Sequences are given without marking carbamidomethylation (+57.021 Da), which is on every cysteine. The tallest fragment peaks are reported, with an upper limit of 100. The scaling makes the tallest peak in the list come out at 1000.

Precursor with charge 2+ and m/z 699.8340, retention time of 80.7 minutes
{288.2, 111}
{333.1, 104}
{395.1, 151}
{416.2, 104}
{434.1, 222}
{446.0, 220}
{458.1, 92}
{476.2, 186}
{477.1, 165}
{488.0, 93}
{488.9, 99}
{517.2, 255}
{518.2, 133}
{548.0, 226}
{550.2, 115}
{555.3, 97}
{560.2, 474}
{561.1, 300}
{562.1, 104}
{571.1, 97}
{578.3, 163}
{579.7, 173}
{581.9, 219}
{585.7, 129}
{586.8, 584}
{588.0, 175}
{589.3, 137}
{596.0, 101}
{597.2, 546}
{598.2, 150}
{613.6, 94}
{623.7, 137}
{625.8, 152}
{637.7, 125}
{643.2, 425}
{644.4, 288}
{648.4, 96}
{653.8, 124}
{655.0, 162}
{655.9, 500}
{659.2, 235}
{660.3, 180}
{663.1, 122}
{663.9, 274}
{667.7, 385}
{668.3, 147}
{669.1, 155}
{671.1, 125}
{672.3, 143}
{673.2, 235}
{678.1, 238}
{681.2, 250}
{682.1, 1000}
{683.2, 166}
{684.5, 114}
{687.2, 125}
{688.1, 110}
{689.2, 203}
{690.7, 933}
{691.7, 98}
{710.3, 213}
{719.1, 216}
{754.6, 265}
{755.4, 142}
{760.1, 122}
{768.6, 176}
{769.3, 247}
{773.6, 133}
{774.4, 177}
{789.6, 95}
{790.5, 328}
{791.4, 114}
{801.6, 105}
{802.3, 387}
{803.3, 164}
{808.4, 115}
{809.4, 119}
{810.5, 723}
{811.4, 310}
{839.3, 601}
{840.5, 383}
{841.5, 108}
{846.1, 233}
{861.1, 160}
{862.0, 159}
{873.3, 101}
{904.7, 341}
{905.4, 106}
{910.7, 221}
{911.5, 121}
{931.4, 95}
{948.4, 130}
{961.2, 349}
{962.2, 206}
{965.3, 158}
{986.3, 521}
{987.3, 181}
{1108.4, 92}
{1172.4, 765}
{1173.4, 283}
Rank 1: (+26.02)-ISWM(+15.99)EIYTGEK (uncertain)
Fragment assignments: 333.1 = y_3, 395.1 = b_3-H2O, 434.1 = y_4, 560.2 = b_4, 586.8 = y_9(2+), 597.2 = y_5, 598.2 = y_5+i, 689.2 = b_5, 690.7 = precursor-H2O(2+), 710.3 = y_6, 802.3 = b_6, 803.3 = b_6+i, 839.3 = y_7, 965.3 = b_7, 986.3 = y_8, 987.3 = y_8+i, 1172.4 = y_9, 1173.4 = y_9+i

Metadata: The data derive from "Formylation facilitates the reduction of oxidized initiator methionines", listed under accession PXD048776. Sample source (organism): Escherichia coli. Experimental condition: method: C18 nanoLC, Orbitrap Fusion Lumos, positive mode, DDA CID. The sample was digested using trypsin. Fragment ions were generated by CID. MS2 resolution: low (0.5 m/z tolerance).